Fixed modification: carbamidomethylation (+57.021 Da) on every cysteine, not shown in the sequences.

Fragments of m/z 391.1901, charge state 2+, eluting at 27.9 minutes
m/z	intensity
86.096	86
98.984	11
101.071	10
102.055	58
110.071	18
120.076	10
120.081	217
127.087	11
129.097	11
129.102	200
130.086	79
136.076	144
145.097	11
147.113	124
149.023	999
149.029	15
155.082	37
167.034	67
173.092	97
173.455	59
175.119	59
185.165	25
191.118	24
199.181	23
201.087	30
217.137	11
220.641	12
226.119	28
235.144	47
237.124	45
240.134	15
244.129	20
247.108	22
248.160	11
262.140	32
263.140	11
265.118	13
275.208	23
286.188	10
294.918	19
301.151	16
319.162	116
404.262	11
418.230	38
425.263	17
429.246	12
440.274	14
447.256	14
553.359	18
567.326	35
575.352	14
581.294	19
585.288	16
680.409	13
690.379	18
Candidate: AEYVGDK, probability 0.99
Monoisotopic mass: 780.3654 Da | Explained intensity: 31% | Bond coverage: 5 of 6 | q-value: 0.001 | Protein match: Autotransporter beta-domain protein (HMPREF0397_2106, D5RFX1) | Measured neutral mass: 780.366 Da | Order taken from the database: A1-E2
Matched peaks: 129.10 is y1-H2O; 136.08 is Imm-Y; 147.11 is y1; 319.16 is y3; 173.09 is a2; 130.09 is y1-NH3; 102.06 is Imm-E; 418.23 is y4; 262.14 is y2; 201.09 is b2; 244.13 is y2-H2O; 581.29 is y5; 301.15 is y3-H2O

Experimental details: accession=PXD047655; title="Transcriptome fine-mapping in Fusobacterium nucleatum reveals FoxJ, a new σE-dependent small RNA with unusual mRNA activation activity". Biological source: Fusobacterium nucleatum subsp. nucleatum ATCC 23726. Proteolytic enzyme: trypsin. Note that the data were acquired on Orbitrap Fusion with HCD fragmentation.